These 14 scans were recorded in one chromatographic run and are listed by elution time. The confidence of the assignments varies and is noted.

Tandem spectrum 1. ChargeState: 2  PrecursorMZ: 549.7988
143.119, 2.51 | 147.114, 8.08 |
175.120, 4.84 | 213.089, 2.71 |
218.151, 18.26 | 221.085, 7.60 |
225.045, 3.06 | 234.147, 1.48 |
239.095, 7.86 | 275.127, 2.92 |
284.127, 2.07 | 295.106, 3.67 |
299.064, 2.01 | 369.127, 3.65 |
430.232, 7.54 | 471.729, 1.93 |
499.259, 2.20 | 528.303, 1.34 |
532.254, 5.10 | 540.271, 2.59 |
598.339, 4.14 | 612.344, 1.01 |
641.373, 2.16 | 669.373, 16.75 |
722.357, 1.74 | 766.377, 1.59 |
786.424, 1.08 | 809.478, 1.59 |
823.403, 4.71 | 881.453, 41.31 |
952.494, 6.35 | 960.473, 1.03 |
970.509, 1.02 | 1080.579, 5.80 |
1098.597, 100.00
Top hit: [+57.0215]-VRGEVAPDAK
Posterior probability: 60%
What each peak is:
y1	147.11
y2	218.15
internal APD	284.13
y4	430.23
b5	598.34
a6	641.37
b6	669.37
b8	881.45
b9	952.49
parent	1098.60

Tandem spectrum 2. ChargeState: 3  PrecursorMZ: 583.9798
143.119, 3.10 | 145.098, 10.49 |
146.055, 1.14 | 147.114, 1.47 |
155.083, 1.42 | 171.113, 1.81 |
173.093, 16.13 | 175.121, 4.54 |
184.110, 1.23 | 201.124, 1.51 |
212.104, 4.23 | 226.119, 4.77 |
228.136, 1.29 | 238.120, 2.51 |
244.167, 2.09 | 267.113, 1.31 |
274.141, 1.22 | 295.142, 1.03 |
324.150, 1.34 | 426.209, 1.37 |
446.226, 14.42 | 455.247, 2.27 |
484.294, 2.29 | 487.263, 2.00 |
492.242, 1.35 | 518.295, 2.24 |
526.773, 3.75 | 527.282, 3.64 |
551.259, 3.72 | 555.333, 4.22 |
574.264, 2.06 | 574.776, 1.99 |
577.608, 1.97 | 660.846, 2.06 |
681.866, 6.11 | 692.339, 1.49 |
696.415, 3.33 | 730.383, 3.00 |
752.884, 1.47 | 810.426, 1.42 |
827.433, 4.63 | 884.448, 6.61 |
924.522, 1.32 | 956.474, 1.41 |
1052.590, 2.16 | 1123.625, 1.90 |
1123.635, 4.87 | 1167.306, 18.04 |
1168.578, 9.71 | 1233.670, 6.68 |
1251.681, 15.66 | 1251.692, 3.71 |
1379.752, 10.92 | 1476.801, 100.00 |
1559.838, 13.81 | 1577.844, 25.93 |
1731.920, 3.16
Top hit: TATPQQAQEVHEK[+14.0157]LR
Posterior probability: 70%
Alternative assignments: TATPQQAQEVHE[+14.0157]KLR, 15%
Positional isomers that this scan does not fully resolve.
From protein: Triosephosphate isomerase (TPI1, P60174)
Species: Homo sapiens
What each peak is for the first candidate:
a2	145.10
b2-18	155.08
b2	173.09
y1	175.12
internal PQ	226.12
b3	274.14
y11-17^2	681.87
y5	696.42
y12-17^2	730.38
y7	924.52
y8	1052.59
y9	1123.63
y10-18	1233.67
y10	1251.68
y11	1379.75
y12	1476.80
y13-18	1559.84
y13	1577.84

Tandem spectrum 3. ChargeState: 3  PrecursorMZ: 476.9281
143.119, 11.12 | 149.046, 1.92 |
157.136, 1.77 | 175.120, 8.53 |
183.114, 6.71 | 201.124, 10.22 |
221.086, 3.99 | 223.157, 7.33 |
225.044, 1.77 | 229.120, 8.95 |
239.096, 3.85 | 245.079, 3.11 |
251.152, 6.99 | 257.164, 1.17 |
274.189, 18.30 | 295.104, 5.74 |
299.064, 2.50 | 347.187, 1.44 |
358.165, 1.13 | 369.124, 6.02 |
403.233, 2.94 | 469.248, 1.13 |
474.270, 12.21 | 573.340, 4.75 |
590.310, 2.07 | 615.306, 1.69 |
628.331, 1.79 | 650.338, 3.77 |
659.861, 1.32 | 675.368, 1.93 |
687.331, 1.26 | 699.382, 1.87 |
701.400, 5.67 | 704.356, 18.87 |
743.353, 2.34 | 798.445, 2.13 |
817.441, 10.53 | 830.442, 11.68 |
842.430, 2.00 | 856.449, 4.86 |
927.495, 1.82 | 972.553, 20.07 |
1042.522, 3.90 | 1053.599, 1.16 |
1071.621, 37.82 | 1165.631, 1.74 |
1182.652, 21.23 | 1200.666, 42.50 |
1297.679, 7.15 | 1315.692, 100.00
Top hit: LDEVK[+14.0157]EQVAEVR
Posterior probability: 90%
Chemical formula: C61H105N17O22
Intensity explained: 72%
From protein: Apolipoprotein E (APOE, P02649)
Species: Homo sapiens
Order not fixed by the main ion series: none
What each peak is:
y1	175.12
a2	201.12
b2	229.12
internal DE	245.08
y2-17	257.16
y2	274.19
b3	358.17
y3	403.23
y4	474.27
y5	573.34
y6	701.40
y7	830.44
b7	856.45
y8	972.55
y9	1071.62
y10-18	1182.65
y10	1200.67
y11-18	1297.68
y11	1315.69

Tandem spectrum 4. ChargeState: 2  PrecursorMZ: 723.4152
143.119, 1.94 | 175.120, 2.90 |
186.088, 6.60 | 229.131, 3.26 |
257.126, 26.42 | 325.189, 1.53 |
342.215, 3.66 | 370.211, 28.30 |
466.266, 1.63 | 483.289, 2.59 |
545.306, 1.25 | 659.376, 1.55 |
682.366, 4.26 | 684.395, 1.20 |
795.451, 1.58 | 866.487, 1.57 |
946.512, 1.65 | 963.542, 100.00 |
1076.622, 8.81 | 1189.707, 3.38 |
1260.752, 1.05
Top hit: [+57.0215]-AGALLPAIHEQLR
Posterior probability: 70%
What each peak is:
y1	175.12
b2	186.09
a3	229.13
b3	257.13
a4	342.22
b4	370.21
b5	483.29
y4	545.31
y5	682.37
y6	795.45
y7	866.49
y8-17	946.51
y8	963.54
y9	1076.62
y10	1189.71
y11	1260.75

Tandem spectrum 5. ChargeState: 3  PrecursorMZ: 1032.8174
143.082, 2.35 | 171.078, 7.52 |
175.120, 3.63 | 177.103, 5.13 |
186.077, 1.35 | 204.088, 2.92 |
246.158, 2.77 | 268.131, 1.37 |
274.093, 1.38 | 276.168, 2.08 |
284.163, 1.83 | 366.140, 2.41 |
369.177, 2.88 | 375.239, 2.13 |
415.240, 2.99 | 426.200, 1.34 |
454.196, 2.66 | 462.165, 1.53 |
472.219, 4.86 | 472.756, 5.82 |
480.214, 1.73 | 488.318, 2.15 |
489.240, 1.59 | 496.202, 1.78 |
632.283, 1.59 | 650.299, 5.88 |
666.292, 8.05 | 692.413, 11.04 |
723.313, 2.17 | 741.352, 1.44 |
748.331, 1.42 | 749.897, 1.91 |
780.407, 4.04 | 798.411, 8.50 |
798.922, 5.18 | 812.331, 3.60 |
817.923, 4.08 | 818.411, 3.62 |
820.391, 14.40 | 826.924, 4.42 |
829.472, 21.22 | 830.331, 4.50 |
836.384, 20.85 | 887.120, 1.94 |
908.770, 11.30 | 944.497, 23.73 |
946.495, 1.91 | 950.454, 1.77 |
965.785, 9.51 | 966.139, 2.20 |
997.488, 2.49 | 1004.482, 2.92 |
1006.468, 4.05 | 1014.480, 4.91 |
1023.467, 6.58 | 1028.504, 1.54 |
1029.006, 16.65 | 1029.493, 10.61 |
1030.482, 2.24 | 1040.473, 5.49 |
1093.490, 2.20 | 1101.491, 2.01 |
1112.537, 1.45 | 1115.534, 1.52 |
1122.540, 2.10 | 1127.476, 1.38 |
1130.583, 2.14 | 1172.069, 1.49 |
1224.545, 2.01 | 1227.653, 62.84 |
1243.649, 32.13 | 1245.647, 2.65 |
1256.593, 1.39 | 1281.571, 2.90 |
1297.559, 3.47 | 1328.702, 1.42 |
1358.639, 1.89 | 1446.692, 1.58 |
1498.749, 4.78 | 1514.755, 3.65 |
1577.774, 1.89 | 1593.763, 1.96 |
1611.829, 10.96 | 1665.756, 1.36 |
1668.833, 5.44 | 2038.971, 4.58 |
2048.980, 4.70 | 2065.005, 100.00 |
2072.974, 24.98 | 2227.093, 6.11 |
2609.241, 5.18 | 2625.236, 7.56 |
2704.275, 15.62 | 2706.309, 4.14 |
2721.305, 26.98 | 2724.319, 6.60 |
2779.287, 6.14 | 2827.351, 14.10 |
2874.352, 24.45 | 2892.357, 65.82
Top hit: GFP[+15.9949]GPP[+15.9949]GP[+15.9949]DGLP[+15.9949]GSM[+15.9949]GPP[+15.9949]GTPSVDHGFLVTR
Posterior probability: 60%
Alternative assignments: GFP[+15.9949]GPP[+15.9949]GP[+15.9949]DGLP[+15.9949]GSMGP[+15.9949]P[+15.9949]GTPSVDHGFLVTR, 10%
Positional isomers that this scan does not fully resolve.
What each peak is for the first candidate:
internal P[+15.9949]G-28	143.08
internal P[+15.9949]G	171.08
y1	175.12
a2	177.10
internal P[+15.9949]GP	268.13
y2	276.17
internal GLP[+15.9949]	284.16
internal PP[+15.9949]GT	369.18
y3	375.24
y7^2	415.24
internal P[+15.9949]GSM[+15.9949]G	462.17
b5	472.22
y8^2	472.76
y4	488.32
internal PP[+15.9949]GP[+15.9949]D	496.20
y6	692.41
y14^2	749.90
y15^2	798.41
y16-18^2	817.92
y16-17^2	818.41
y16^2	826.92
y7	829.47
y8	944.50
y20^2	1029.01
b11	1040.47
y10	1130.58
y11	1227.65
y25^2	1256.59
b14	1297.56
y12	1328.70
y29^2	1446.69
y14	1498.75
y20-18	2038.97
y22	2227.09
y26	2625.24
y27-18	2704.28
y28	2779.29
y29-18	2874.35
y29	2892.36

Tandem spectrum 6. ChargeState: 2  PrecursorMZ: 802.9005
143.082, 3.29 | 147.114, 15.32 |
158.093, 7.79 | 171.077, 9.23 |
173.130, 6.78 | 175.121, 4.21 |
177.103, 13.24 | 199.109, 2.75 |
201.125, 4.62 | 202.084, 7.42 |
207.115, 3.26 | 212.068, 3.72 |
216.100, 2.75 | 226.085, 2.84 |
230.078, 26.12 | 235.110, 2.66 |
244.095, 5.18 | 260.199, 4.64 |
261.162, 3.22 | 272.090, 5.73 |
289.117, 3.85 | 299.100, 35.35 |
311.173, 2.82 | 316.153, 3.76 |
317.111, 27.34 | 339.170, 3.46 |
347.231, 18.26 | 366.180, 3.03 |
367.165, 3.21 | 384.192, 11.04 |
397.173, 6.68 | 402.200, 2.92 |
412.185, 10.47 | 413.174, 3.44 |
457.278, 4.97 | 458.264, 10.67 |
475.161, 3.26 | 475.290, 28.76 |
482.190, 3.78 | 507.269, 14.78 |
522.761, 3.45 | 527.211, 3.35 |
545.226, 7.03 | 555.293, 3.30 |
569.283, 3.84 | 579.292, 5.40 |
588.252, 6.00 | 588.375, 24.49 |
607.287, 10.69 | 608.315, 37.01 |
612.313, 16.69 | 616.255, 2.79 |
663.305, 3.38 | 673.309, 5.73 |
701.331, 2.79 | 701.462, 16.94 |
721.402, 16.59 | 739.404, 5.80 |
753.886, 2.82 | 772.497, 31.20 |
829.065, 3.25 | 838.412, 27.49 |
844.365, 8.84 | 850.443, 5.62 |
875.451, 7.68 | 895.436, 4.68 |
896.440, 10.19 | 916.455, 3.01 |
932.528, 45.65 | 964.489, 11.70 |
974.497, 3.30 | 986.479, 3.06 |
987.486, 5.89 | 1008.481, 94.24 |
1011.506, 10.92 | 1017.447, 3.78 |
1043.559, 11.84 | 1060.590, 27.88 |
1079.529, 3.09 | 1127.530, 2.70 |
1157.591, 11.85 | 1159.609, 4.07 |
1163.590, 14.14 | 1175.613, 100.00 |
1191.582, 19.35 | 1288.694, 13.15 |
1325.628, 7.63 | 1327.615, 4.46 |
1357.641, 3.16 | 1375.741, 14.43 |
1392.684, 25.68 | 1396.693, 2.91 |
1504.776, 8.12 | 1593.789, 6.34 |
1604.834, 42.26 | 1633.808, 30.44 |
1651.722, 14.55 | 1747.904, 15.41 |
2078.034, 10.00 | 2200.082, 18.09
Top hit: [+57.0215]-GDSIDQC[+57.0215]ALIQSIK
Posterior probability: 60%
Alternative assignments: GD[+57.0215]SIDQC[+57.0215]ALIQSIK, 5%
Positional isomers that this scan does not fully resolve.
What each peak is for the first candidate:
y1	147.11
internal SI-28	173.13
internal SI	201.13
a2	202.08
b2-18	212.07
internal QS	216.10
b2	230.08
internal DQ	244.10
y2	260.20
a3	289.12
b3-18	299.10
internal DSI	316.15
b3	317.11
y3	347.23
b4-18	412.19
y4-18	457.28
y4-17	458.26
internal DQC[+57.0215]A	475.16
y4	475.29
b5-18	527.21
b5	545.23
y5	588.38
y6	701.46
y7	772.50
y8	932.53
b9	1017.45
y9-17	1043.56
y9	1060.59
y10	1175.61
y11	1288.69
b12-18	1327.62
y12	1375.74

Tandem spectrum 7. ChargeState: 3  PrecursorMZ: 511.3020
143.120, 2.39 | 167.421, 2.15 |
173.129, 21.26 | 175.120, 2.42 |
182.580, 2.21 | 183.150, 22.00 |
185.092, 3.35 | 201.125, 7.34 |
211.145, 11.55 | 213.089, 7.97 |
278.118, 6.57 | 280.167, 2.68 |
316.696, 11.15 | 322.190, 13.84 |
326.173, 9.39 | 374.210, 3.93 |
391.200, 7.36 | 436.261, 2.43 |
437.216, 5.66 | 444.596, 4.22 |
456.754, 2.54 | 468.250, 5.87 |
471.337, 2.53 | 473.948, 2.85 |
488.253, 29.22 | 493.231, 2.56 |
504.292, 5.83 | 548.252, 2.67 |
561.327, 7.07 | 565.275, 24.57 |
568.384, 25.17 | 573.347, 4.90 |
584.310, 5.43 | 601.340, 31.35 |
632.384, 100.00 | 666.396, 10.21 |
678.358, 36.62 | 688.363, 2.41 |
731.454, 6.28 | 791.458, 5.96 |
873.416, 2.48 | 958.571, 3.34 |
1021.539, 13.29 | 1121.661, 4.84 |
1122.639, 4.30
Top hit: LSPIYNLVPVK[+14.0157]M[+15.9949]K
Posterior probability: 70%
Alternative assignments: LSPIYNLVPVKM[+15.9949]K[+14.0157], 15%
Positional isomers that this scan does not fully resolve.
From protein: Complement component C9 (C9, P02748)
Species: Homo sapiens
What each peak is for the first candidate:
a2	173.13
b2	201.13
b3-18	280.17
y5^2	316.70
internal PIY	374.21
internal IYN	391.20
y3	436.26
internal PIYN	488.25
y9^2	561.33
y5-64	568.38
internal PIYNL	601.34
y5	632.38
y11^2	666.40
y6	731.45
y8	958.57

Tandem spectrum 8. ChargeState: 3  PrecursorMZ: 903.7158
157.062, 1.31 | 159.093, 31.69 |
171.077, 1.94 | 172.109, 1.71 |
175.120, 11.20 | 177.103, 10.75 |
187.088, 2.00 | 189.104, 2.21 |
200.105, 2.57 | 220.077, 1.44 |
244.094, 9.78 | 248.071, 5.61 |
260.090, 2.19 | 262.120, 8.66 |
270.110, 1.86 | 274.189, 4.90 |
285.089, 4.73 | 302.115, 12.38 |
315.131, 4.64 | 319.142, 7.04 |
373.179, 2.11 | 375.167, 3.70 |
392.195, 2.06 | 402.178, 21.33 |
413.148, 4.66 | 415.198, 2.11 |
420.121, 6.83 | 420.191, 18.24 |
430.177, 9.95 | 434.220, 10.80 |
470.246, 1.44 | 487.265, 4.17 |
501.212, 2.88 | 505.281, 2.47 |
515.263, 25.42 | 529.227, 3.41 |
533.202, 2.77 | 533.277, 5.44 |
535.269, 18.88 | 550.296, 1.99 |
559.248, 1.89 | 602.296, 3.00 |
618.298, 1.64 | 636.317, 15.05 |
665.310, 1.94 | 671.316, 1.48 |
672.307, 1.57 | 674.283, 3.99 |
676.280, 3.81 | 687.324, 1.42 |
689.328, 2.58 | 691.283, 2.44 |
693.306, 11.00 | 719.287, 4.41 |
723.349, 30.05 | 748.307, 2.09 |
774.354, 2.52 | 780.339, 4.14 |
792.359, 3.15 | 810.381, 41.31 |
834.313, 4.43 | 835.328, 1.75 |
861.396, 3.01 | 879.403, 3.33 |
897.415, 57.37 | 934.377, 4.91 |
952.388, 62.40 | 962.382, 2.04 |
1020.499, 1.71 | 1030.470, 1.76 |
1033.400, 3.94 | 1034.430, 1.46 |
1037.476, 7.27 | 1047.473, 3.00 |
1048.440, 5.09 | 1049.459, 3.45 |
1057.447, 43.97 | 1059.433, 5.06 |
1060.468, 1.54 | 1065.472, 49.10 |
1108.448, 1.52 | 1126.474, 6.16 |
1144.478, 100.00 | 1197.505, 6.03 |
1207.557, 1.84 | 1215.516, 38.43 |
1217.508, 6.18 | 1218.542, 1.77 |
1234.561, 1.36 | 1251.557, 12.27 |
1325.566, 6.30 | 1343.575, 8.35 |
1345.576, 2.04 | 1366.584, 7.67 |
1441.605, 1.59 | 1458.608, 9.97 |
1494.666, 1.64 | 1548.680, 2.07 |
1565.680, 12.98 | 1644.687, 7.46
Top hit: [+57.0215]-FGGTIC[+57.0215]SGDIWDQASC[+57.0215]SSSTTC[+57.0215]VR
Posterior probability: 70%
What each peak is:
immonium W	159.09
internal QA-28	172.11
y1	175.12
a1	177.10
internal QA	200.11
internal C[+57.0215]S-28	220.08
internal DQ	244.09
internal C[+57.0215]S	248.07
internal SGD	260.09
b2	262.12
y2	274.19
internal WD	302.12
internal DQA	315.13
b3	319.14
a4	392.20
b4-18	402.18
internal DIW	415.20
internal C[+57.0215]SGD	420.12
b4	420.19
internal WDQ	430.18
y3	434.22
internal WDQA	501.21
a5	505.28
b5-18	515.26
y9^2	529.23
b5	533.28
y4	535.27
y5	636.32
a6	665.31
b6	693.31
y6	723.35
b7	780.34
y7	810.38
y8-18	879.40
y8	897.42
b9-18	934.38
b9	952.39
a10	1037.48
y9	1057.45
b10	1065.47
y10-18	1126.47
y10	1144.48
y11-18	1197.51
y11	1215.52
b11	1251.56
y12-18	1325.57
y12	1343.58
b12	1366.58
y13	1458.61
b14	1565.68
y14	1644.69

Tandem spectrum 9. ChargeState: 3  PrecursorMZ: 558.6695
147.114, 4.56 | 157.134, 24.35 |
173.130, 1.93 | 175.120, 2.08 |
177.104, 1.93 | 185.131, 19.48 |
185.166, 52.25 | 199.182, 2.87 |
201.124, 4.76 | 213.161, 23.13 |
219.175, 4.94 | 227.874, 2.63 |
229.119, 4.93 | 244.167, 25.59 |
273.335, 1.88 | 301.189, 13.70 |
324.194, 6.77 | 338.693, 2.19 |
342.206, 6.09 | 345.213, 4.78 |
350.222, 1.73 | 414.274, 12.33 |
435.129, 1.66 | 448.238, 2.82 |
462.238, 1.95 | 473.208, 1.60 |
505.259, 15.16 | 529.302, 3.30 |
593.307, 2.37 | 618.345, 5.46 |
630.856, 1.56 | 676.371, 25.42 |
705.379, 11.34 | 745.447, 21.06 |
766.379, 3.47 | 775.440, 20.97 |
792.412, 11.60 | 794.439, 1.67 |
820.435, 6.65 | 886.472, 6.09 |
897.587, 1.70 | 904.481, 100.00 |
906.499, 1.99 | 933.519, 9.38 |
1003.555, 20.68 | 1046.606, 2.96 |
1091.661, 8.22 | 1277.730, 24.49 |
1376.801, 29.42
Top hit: ALLVGEH[+57.0215]LNIIVTPK
Posterior probability: 70%
What each peak is:
y1	147.11
a2	157.13
b2	185.13
y2	244.17
y3	345.21
y11-17^2	630.86
y13^2	745.45
y8	897.59
y9	1091.66
y11	1277.73
y12	1376.80

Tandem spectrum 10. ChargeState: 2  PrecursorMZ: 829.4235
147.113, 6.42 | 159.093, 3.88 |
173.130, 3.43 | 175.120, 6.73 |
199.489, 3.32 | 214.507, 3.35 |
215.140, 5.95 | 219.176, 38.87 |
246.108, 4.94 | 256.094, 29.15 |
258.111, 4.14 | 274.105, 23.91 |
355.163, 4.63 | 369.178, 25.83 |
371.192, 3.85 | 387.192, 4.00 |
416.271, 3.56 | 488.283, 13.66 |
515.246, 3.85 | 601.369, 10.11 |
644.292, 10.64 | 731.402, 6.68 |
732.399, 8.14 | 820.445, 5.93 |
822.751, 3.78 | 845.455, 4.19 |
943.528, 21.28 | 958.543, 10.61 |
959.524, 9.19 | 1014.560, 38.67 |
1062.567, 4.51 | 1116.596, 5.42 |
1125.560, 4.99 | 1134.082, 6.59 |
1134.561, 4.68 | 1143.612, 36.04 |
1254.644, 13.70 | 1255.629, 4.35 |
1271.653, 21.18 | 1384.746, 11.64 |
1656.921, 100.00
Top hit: [+57.0215]-DTLQEANDILNNLK
Posterior probability: 60%
Alternative assignments: D[+57.0215]TLQEANDILNNLK, 5%
Positional isomers that this scan does not fully resolve.
What each peak is for the first candidate:
y1	147.11
internal TL	215.14
a2	246.11
b2-18	256.09
internal QE	258.11
b2	274.11
b3-18	369.18
internal LQE	371.19
b3	387.19
y4	488.28
b4	515.25
y5	601.37
b5	644.29
y8	943.53
y9	1014.56
y10	1143.61
y11-17	1254.64
y11	1271.65
y12	1384.75

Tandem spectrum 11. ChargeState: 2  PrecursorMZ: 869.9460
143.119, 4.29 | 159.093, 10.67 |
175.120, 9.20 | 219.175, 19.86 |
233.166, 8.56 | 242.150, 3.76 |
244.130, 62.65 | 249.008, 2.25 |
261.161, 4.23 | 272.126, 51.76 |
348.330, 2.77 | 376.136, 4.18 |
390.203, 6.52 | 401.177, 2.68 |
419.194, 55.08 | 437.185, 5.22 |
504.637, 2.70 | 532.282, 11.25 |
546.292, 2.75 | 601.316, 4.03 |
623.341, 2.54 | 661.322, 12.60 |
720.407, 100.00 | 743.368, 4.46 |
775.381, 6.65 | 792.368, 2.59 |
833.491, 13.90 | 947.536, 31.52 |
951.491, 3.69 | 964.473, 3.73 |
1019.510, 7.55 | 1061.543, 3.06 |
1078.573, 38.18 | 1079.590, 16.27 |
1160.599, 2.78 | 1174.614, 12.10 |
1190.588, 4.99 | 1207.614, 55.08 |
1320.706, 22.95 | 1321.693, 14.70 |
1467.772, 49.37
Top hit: [+57.0215]-DVFLEMNIPYSVVR
Posterior probability: 65%
What each peak is:
y1	175.12
internal FL-28	233.17
a2	244.13
internal FL	261.16
b2	272.13
internal FLE	390.20
b3	419.19
b4	532.28
internal PYSVV	546.29
b5	661.32
y6	720.41
b6	792.37
y7	833.49
y8	947.54
y9-17	1061.54
y9	1078.57
y10-17	1190.59
y10	1207.61
y11	1320.71
y12	1467.77

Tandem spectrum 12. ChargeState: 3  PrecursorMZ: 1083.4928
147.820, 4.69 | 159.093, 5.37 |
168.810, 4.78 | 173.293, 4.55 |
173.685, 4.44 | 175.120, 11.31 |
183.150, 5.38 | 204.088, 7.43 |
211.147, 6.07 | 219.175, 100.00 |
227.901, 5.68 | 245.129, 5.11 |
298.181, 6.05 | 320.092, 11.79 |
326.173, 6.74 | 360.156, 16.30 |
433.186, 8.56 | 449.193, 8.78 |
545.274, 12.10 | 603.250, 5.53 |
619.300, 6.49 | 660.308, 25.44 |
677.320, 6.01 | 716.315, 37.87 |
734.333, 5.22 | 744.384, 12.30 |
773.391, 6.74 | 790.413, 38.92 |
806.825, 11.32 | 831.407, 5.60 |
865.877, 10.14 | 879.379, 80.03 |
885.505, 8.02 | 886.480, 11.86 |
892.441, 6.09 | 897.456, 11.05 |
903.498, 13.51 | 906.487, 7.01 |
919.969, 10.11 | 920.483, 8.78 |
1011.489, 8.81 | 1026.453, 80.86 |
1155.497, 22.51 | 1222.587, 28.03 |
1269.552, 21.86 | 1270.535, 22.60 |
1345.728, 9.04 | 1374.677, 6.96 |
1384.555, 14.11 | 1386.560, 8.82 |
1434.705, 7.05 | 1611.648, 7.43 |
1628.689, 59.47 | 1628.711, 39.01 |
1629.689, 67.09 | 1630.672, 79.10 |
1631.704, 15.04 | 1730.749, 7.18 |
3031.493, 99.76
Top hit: TAGYGINILGM[+15.9949]DPLSTPFDNEFYN[-17.0265]GLC[+57.0215]NR
Posterior probability: 70%
What each peak is:
y1	175.12
internal PL-28	183.15
internal PL	211.15
internal PF	245.13
internal GM[+15.9949]D	320.09
internal DPL	326.17
internal PFD	360.16
y3	449.19
b6-18	545.27
y5	619.30
b7-17	660.31
b7	677.32
y6	716.32
b8-17	773.39
b8	790.41
y7	879.38
b9-17	886.48
b9	903.50
y8	1026.45
y9	1155.50
b12	1222.59
y10	1269.55
y11	1384.56
y13-17	1611.65
y13	1628.69
y13 isotope	1629.69

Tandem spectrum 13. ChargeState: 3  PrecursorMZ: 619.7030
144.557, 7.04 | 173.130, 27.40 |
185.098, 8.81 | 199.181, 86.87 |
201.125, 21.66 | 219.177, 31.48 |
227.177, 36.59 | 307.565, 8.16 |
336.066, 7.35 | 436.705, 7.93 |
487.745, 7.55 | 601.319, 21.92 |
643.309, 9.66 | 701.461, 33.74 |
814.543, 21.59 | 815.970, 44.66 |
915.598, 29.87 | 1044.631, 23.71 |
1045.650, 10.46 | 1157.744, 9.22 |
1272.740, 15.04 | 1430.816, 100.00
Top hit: ILSISADIETIGEILK[+14.0157]K
Posterior probability: 30%
Alternative assignments: ILSISADIETIGE[+14.0157]ILKK, 5%
Positional isomers that this scan does not fully resolve.
What each peak is for the first candidate:
internal LS-28	173.13
a2	199.18
internal LS	201.13
b2	227.18
y6	701.46
y7	814.54
y15^2	815.97
y8	915.60
y9	1044.63
y11	1272.74
y13	1430.82

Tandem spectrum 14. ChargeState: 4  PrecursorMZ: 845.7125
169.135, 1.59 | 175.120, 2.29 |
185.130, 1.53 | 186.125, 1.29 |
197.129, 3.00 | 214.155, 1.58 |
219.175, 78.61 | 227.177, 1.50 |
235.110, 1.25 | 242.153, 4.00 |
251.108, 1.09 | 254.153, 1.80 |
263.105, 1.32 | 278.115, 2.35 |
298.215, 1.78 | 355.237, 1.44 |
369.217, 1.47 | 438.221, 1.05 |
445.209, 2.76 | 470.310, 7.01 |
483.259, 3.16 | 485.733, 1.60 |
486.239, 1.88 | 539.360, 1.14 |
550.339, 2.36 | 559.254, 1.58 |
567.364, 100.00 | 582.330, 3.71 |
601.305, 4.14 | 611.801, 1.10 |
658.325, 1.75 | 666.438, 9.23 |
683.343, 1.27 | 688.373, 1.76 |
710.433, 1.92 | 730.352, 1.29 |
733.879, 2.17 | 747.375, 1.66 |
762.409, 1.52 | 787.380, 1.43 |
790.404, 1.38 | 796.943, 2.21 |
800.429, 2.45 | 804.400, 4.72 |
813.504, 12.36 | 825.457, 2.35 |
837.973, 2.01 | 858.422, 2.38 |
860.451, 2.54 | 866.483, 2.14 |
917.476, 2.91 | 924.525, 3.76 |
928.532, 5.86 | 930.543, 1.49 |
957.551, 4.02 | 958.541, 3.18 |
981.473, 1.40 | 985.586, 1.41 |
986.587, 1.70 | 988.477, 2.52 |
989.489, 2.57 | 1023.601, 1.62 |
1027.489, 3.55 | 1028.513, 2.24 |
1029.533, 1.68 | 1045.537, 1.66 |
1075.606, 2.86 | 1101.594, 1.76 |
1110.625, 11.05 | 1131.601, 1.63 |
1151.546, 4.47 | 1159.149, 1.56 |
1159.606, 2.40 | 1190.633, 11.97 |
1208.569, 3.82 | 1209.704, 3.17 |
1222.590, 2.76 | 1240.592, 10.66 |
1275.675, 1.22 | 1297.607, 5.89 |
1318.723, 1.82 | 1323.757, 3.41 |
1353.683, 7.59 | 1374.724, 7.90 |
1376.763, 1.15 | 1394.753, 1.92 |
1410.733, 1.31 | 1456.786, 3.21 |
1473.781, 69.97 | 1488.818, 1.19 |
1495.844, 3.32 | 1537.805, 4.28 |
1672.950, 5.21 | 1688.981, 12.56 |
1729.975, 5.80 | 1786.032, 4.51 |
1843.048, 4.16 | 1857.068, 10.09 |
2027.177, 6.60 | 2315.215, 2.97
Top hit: QLYNVEATSYALLALLQLK[+57.0215]DFDFVPPVVR
Posterior probability: 70%
What each peak is:
internal VP-28	169.14
y1	175.12
internal AL	185.13
internal VP	197.13
a2	214.16
internal LL	227.18
internal YA	235.11
b2	242.15
internal DF	263.11
internal YN	278.12
internal ALL	298.22
internal LLQ	355.24
y4	470.31
y5-17	550.34
y5	567.36
b5-17	601.31
y6	666.44
y11^2	688.37
b6-17	730.35
b6	747.38
y13-17^2	800.43
y7	813.50
y8	928.53
y16^2	957.55
b9-18	988.48
y9	1075.61
b10-18	1151.55
y10	1190.63
b11-18	1222.59
b11	1240.59
b22-17^2	1275.68
b12	1353.68
y12	1488.82
b14	1537.81
y14	1729.98
y15	1843.05
y17	2027.18

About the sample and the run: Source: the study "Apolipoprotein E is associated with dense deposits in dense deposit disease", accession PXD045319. The sample was obtained from Homo sapiens. FFPE kidney sections; glomeruli laser-microdissected, heat-extracted in Tris/zwittergent, reduced (TCEP), alkylated, trypsin/LysC digested; nanoLC C18 80-min gradient, DDA on Orbitrap Exploris 480 or Q Exactive HF. Sample details: material: laser-microdissected glomeruli (FFPE kidney biopsy); clinical group: dense deposit disease. The peptides result from digestion with trypsin.